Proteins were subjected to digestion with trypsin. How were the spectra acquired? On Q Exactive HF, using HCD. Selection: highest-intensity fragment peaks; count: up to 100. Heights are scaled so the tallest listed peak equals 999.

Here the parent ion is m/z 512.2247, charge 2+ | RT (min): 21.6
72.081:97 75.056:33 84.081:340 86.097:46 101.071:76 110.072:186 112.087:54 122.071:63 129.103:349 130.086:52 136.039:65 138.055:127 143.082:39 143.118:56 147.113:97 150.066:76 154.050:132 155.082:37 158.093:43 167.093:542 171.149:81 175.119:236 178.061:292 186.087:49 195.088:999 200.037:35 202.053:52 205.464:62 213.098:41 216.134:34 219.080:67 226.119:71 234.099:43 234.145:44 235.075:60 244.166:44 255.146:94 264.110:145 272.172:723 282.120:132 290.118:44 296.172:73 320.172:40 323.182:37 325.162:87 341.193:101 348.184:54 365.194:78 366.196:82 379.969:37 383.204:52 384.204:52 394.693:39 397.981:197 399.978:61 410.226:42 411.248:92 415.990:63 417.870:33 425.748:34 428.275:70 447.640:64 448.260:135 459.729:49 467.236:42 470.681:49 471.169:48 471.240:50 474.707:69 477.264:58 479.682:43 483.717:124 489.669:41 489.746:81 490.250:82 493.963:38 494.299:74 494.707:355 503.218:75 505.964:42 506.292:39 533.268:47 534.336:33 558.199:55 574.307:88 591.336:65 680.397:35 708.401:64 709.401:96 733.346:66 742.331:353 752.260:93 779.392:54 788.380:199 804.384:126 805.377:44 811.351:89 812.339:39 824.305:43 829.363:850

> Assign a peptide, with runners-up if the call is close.
GHSC(triox)YRPR, highly likely

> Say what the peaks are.
110.072 -> H immonium; 112.087 -> R-NH3 immonium; 158.093 -> y1-NH3; 167.093 -> a2; 175.119 -> y1; 195.088 -> b2; 255.146 -> y2-NH3; 264.110 -> b3-H2O; 272.172 -> y2; 282.120 -> b3; 296.172 -> y4++; 320.172 -> int. YR; 411.248 -> y3-NH3; 428.275 -> y3; 471.169 -> int. C(triox)YR; 474.707 -> y7-H2O++; 483.717 -> y7++; 503.218 -> parent-H2O++; 558.199 -> int. SC(triox)YR; 574.307 -> y4-NH3; 591.336 -> y4; 742.331 -> y5; 811.351 -> y6-H2O; 812.339 -> y6-NH3; 829.363 -> y6